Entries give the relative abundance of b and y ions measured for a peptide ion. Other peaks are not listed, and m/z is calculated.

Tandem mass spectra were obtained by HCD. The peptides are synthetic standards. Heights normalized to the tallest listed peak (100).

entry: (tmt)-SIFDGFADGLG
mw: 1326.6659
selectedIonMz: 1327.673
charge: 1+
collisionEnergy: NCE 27
ms2:
  317.2022: 6  # b1
  430.2863: 16  # b2
  577.3547: 14  # b3
  692.3817: 100  # b4
  749.4031: 12  # b5
  896.4716: 33  # b6
  898.3941: 3  # y9
  967.5087: 25  # b7
  1082.5356: 80  # b8
  1139.5570: 17  # b9
  1252.6411: 32  # b10

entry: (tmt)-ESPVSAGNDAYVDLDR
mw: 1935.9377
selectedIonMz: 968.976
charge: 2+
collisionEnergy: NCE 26
ms2:
  175.1190: 95  # y1
  290.1459: 6  # y2
  359.2128: 60  # b1
  403.2299: 100  # y3
  446.2448: 78  # b2
  518.2569: 13  # y4
  617.3253: 8  # y5
  642.3660: 35  # b4
  729.3980: 20  # b5
  746.3574: 5  # y14++
  780.3887: 7  # y6
  800.4351: 20  # b6
  851.4258: 92  # y7
  971.4995: 6  # b8
  1080.4956: 3  # y9
  1086.5265: 71  # b9
  1137.5171: 19  # y10
  1157.5636: 13  # b10
  1208.5542: 10  # y11
  1295.5862: 20  # y12
  1394.6547: 3  # y13
  1419.6953: 11  # b12
  1491.7074: 33  # y14
  1534.7223: 36  # b13
  1578.7395: 21  # y15
  1647.8064: 3  # b14
  1762.8333: 21  # b15

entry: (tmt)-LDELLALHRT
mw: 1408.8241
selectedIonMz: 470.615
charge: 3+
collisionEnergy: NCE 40
ms2:
  207.1164: 8  # y3++
  263.6584: 4  # y4++
  276.1666: 8  # y2
  299.1770: 2  # y5++
  343.2543: 8  # b1
  413.2256: 26  # y3
  458.2812: 53  # b2
  526.3096: 23  # y4
  587.3238: 100  # b3
  597.3467: 44  # y5
  700.4079: 41  # b4
  710.4308: 13  # y6
  813.4919: 8  # b5
  884.5291: 2  # b6

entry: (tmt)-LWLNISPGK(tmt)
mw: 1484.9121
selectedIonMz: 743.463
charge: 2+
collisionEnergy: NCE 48
ms2:
  343.2543: 100  # b1
  376.2757: 21  # y1
  433.2972: 10  # y2
  529.3336: 42  # b2
  530.3500: 41  # y3
  617.3820: 15  # y4
  642.4177: 20  # b3
  730.4661: 2  # y5
  756.4606: 18  # b4
  844.5090: 1  # y6
  869.5446: 1  # b5

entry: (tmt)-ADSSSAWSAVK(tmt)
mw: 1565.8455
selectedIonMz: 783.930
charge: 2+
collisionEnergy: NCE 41
ms2:
  301.2073: 33  # b1
  376.2757: 100  # y1
  416.2343: 86  # b2
  475.3441: 36  # y2
  503.2663: 15  # b3
  546.3813: 27  # y3
  590.2983: 22  # b4
  633.4133: 42  # y4
  677.3303: 51  # b5
  748.3675: 62  # b6
  819.4926: 23  # y5
  890.5297: 6  # y6
  934.4468: 23  # b7
  1021.4788: 35  # b8
  1092.5159: 23  # b9
  1151.6259: 7  # y9
  1191.5844: 7  # b10

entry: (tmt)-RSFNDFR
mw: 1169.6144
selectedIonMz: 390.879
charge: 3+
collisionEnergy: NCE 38
ms2:
  175.1190: 43  # y1
  193.6393: 26  # b1++
  237.1553: 7  # b2++
  310.6895: 4  # b3++
  322.1874: 100  # y2
  367.7110: 19  # b4++
  386.2713: 2  # b1
  425.2245: 76  # b5++
  437.2143: 21  # y3
  498.7587: 4  # b6++
  551.2573: 15  # y4
  620.3718: 2  # b3
  698.3256: 4  # y5
  734.4147: 2  # b4
  785.3577: 6  # y6

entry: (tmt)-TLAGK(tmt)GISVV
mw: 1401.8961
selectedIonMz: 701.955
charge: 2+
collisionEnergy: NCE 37
ms2:
  217.1547: 3  # y2
  331.2179: 64  # b1
  444.3019: 37  # b2
  465.3128: 22  # b5++
  493.8236: 41  # b6++
  515.3391: 28  # b3
  550.3656: 63  # b7++
  572.3605: 11  # b4
  593.8817: 100  # b8++
  643.4158: 35  # b9++
  831.5501: 7  # y6
  888.5716: 14  # y7
  929.6184: 1  # b5
  959.6087: 15  # y8
  986.6399: 2  # b6
  1072.6927: 11  # y9
  1099.7240: 2  # b7

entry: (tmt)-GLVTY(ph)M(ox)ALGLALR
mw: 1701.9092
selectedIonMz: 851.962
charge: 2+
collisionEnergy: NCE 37
ms2:
  175.1190: 91  # y1
  287.1917: 64  # b1
  288.2030: 21  # y2
  359.2401: 24  # y3
  400.2757: 100  # b2
  472.3242: 13  # y4
  499.3441: 75  # b3
  529.3456: 39  # y5
  600.3918: 32  # b4
  642.4297: 16  # y6
  713.4669: 20  # y7
  843.4215: 25  # b5
  860.5023: 2  # y8
  990.4569: 4  # b6
  1174.5781: 3  # b8
  1204.5796: 3  # y10
  1231.5995: 5  # b9
  1303.6479: 2  # y11
  1344.6836: 2  # b10
  1528.8048: 2  # b12

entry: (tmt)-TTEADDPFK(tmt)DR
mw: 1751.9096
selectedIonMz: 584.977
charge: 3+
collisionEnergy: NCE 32
ms2:
  175.1190: 7  # y1
  331.2179: 1  # b1
  446.2661: 100  # y5++
  503.7796: 9  # y6++
  561.3082: 2  # b3
  747.3722: 6  # b5
  789.9062: 4  # b10++
  862.3992: 25  # b6

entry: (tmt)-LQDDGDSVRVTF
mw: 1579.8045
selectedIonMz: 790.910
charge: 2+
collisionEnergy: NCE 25
ms2:
  586.3398: 67  # b3
  701.3668: 67  # b4
  708.4039: 100  # y6
  873.4152: 67  # b6
  880.4523: 67  # y8
  995.4792: 33  # y9

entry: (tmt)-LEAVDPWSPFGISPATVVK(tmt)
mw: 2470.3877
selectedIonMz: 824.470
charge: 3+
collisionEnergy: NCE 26
ms2:
  343.2543: 5  # b1
  376.2757: 31  # y1
  422.2787: 28  # y6++
  465.7947: 21  # y7++
  475.3441: 40  # y2
  543.3340: 4  # b3
  574.4125: 11  # y3
  642.4024: 15  # b4
  672.9081: 59  # y11++
  675.4603: 17  # y4
  716.4241: 16  # y12++
  746.4974: 7  # y5
  757.4293: 58  # b5
  843.5501: 100  # y6
  854.4821: 6  # b6
  930.5822: 74  # y7
  1040.5614: 42  # b7
  1043.6663: 6  # y8
  1100.6876: 7  # y9
  1127.5934: 82  # b8
  1344.8088: 12  # y11
  1371.7146: 4  # b10
  1428.7361: 12  # b11
  1541.8202: 15  # b12
  1628.8522: 10  # b13

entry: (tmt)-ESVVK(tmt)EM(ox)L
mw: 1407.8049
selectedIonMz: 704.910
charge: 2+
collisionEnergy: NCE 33
ms2:
  359.2128: 50  # b1
  446.2448: 17  # b2
  501.3234: 33  # b5++
  545.3132: 33  # b3
  565.8447: 100  # b6++
  639.3624: 50  # b7++
  644.3817: 33  # b4